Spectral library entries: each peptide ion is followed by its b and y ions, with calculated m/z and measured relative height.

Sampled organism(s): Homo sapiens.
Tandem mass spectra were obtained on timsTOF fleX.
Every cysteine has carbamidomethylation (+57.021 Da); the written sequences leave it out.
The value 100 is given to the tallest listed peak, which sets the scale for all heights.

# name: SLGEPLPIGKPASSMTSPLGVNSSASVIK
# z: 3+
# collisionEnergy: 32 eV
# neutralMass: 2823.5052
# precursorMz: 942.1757
387.187=55 b4
446.297=54 y4
586.338=100 y12(2+)
597.324=39 b6
629.854=58 y13(2+)
680.378=62 y14(2+)
691.398=54 y7
783.913=27 b16(2+)
805.441=36 y8
827.429=40 b17(2+)
904.510=44 y9
932.498=67 b19(2+)
1010.543=73 b21(2+)
1114.601=23 y23(2+)
1171.668=31 y12
1190.115=48 b25(2+)
1219.670=54 y25(2+)
1247.699=35 b13
1283.165=62 b27(2+)

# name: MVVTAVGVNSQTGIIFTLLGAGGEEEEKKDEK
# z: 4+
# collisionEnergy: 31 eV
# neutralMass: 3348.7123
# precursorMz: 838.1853
231.116=38 b2
330.185=57 b3
391.182=16 y3
431.232=46 b4
502.269=28 b5
517.754=50 y8(2+)
601.338=70 b6
610.786=55 y10(2+)
639.296=49 y11(2+)
658.359=38 b7
674.815=28 y12(2+)
703.326=77 y13(2+)
757.428=41 b8
759.868=32 y14(2+)
776.415=57 y6
816.410=40 y15(2+)
866.934=45 y16(2+)
871.471=20 b9
940.468=100 y17(2+)
958.503=32 b10
997.010=51 y18(2+)
1053.552=6 y19(2+)
1082.063=49 y20(2+)
1086.561=26 b11
1132.586=40 y21(2+)
1196.616=28 y22(2+)
1240.132=30 y23(2+)
1244.630=29 b13
1346.687=36 y25(2+)
1357.714=36 b14
1405.644=50 y13
1470.798=22 b15

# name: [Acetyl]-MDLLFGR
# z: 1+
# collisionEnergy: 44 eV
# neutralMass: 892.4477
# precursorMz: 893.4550
402.169=59 b3
515.253=44 b4
605.377=42 y5
662.322=25 b5
720.404=100 y6

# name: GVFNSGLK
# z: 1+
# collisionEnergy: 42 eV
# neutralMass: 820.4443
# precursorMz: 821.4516
404.250=100 y4
505.241=76 b5
518.293=95 y5
665.362=100 y6
675.346=86 b7

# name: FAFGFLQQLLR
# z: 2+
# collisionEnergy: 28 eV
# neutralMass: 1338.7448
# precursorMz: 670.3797
219.113=100 b2
366.181=82 b3
529.346=94 y4
657.404=46 y5
770.488=32 y6
974.578=85 y8
1121.647=43 y9

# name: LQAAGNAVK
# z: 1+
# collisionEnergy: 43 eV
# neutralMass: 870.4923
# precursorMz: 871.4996
313.187=49 b3
384.224=100 b4
555.289=68 b6
559.320=34 y6
626.326=93 b7
725.394=48 b8

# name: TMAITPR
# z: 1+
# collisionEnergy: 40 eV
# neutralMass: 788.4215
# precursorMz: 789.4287
373.219=50 y3
417.217=81 b4
518.264=50 b5
557.341=100 y5
688.381=49 y6

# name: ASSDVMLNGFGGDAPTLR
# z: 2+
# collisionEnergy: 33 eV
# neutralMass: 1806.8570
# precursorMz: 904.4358
361.135=94 b4
460.204=82 b5
486.303=65 y4
557.341=100 y5
672.367=34 y6
786.410=93 y8
818.371=54 b8
933.479=66 y9
990.500=79 y10
1022.461=70 b10
1104.543=15 y11
1136.504=30 b12
1322.568=62 b14

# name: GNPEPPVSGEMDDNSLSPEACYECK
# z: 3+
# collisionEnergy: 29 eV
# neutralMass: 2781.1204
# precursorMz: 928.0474
307.143=40 y2
398.167=46 b4
436.186=19 y3
495.220=11 b5
528.710=100 y8(2+)
572.226=41 y9(2+)
599.249=29 y4
628.768=40 y10(2+)
672.284=25 y11(2+)
691.341=15 b7
729.305=26 y12(2+)
759.280=9 y5
778.373=31 b8
786.819=30 y13(2+)
830.317=20 y6
844.332=28 y14(2+)
909.853=59 y15(2+)
959.360=15 y7
964.437=24 b10
1046.401=25 y18(2+)
1056.412=66 y8
1095.478=4 b11
1143.445=23 y9
1144.461=19 y20(2+)
1192.988=45 y21(2+)
1210.505=18 b12
1257.509=4 y22(2+)
1439.574=9 b14
1526.606=11 b15
1639.690=19 b16

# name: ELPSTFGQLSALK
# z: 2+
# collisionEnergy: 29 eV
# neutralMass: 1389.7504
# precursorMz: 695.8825
528.266=25 b5
531.350=9 y5
659.409=90 y6
716.430=61 y7
732.356=36 b7
863.499=100 y8
964.546=31 y9
973.499=20 b9
1051.578=24 y10
1131.568=51 b11
1148.631=49 y11

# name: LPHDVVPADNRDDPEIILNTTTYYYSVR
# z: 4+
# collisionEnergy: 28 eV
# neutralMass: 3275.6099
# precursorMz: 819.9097
361.219=24 y3
425.708=23 y6(2+)
524.283=36 y4
526.756=31 y8(2+)
634.301=34 y10(2+)
661.367=20 b6
687.346=100 y5
690.843=34 y11(2+)
722.844=40 b13(2+)
747.385=28 y12(2+)
835.892=27 b15(2+)
850.409=45 y6
892.434=21 b16(2+)
948.976=25 b17(2+)
951.457=30 y7
1005.518=52 b18(2+)
1052.505=12 y8
1062.540=21 b19(2+)
1113.063=20 b20(2+)
1153.552=21 y9
1163.587=31 b21(2+)
1214.628=20 b11
1267.595=28 y10
1295.643=17 b23(2+)